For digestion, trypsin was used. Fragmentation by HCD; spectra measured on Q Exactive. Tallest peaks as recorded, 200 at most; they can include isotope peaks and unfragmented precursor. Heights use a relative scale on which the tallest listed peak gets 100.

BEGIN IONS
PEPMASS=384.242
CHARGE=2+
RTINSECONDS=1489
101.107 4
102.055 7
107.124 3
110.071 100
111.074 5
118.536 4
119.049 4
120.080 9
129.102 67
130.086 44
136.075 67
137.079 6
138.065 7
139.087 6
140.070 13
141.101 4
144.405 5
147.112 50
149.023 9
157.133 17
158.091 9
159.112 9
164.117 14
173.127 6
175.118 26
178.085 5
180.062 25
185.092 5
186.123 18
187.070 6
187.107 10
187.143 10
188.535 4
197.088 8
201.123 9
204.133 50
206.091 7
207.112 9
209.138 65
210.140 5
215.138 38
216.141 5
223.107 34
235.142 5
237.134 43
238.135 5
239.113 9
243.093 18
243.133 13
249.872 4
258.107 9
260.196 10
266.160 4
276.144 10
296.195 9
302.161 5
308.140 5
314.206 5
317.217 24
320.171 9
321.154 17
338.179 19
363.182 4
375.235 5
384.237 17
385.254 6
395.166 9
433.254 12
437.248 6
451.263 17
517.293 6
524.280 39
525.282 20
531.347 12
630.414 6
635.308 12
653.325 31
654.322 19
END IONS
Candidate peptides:
#1 HVTILGK (99%)
PTMs: none; Calculated mass: 766.4701 Da; Explained intensity: 53%; Precursor neutral mass: 766.469 Da; Stretches of unproven order: none
Labelled peaks: 101.11 [imm(K)] | 110.07 [imm(H)] | 111.07 [imm(H) 13C] | 129.10 [y1-H2O] | 130.09 [y1-NH3] | 147.11 [y1] | 173.13 [int VT-CO] | 186.12 [y2-H2O] | 187.11 [y2-NH3] | 187.14 [int TI-CO] | 201.12 [int VT] | 204.13 [y2] | 209.14 [a2] | 210.14 [a2 13C] | 215.14 [int TI] | 216.14 [int TI 13C] | 237.13 [b2] | 238.14 [b2 13C] | 296.20 [int VTI-H2O] | 314.21 [int VTI] | 317.22 [y3] | 320.17 [b3-H2O] | 338.18 [b3] | 375.24 [p-H2O(2+)] | 384.24 [p(2+)] | 433.25 [b4-H2O] | 451.26 [b4] | 531.35 [y5] | 630.41 [y6]